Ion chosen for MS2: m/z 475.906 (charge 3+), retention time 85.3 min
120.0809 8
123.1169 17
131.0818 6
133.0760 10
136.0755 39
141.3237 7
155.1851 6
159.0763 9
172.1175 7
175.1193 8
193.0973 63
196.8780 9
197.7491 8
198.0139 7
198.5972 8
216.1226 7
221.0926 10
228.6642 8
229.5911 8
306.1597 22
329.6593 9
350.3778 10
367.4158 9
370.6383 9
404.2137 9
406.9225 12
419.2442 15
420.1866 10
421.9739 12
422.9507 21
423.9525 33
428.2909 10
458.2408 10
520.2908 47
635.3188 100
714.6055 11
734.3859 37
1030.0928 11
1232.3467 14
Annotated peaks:
* 175.1193 = y1
* 306.1597 = y2
* 419.2442 = y3
* 520.2908 = y4
* 635.3188 = y5
* 734.3859 = y6
* 221.0926 = b2
* 193.0973 = a2
* 131.0818 = int. SA-CO
* 159.0763 = int. SA
* 136.0755 = Y immonium
Peptide call: GYSAEAIVDTIMR
Estimated confidence: almost certain, 99%
Mods: none; Elemental formula: C61H100N16O21S; Monoisotopic mass: 1424.6970 Da; Matched intensity: 55%; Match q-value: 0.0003; Measured neutral mass: 1424.696 Da

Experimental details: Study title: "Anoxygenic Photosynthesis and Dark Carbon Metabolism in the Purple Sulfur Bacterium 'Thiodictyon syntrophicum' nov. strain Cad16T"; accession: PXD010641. The sample derives from Candidatus Thiodictyon syntrophicum str. Cad16. Purple sulfur bacterium str. Cad16T cultures were incubated in dialysis bags in the Lake Cadagno chemocline for three months. Samples were taken during day (light) and night (dark) to compare the proteome by label-free quantitative proteomics. Sample details: strain: Cad16T; genome: GCA_002813775.1; material: cells from in situ dialysis bag culture; medium: autotrophic Pfennig's medium II; setting: Lake Cadagno chemocline, in situ. The protease here was trypsin. The instrument was Q Exactive, and the fragmentation method was HCD.